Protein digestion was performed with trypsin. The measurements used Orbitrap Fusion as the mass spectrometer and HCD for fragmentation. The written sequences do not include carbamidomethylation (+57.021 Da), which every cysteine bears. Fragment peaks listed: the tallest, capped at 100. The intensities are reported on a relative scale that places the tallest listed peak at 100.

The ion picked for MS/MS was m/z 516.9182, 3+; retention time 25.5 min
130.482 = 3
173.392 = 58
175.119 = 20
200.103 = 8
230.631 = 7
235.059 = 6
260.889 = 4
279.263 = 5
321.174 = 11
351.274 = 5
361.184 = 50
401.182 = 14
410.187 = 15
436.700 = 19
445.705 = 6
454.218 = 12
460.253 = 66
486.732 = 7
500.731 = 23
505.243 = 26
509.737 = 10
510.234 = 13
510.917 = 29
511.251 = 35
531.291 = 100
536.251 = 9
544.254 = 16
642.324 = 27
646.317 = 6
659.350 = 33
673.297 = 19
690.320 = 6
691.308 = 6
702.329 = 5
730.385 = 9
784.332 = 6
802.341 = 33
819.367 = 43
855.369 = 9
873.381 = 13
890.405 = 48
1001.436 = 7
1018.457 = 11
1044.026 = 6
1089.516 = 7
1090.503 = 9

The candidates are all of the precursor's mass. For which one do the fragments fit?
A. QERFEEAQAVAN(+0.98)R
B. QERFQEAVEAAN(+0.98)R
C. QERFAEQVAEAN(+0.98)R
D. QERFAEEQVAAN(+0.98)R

A, peptide QERFEEAQAVAN(+0.98)R.

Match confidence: 95%
Fragment ions: 175.119 [y1] | 200.103 [internal-AQ] | 230.631 [y4(2+)] | 361.184 [y3] | 401.182 [b6-18(2+)] | 410.187 [b6(2+)] | 436.700 [b7-18(2+)] | 445.705 [b7(2+)] | 460.253 [y4] | 500.731 [b8-18(2+)] | 509.737 [b8(2+)] | 510.917 [prec-18(3+)] | 511.251 [prec-17(3+)] | 531.291 [y5] | 536.251 [b9-18(2+)] | 544.254 [b4-17] | 642.324 [y6-17] | 646.317 [y11(2+)] | 659.350 [y6] | 673.297 [b5-17] | 690.320 [b5] | 702.329 [y12-17(2+)] | 730.385 [y7] | 802.341 [b6-17] | 819.367 [b6] | 873.381 [b7-17] | 890.405 [b7] | 1001.436 [b8-17] | 1018.457 [b8] | 1089.516 [b9]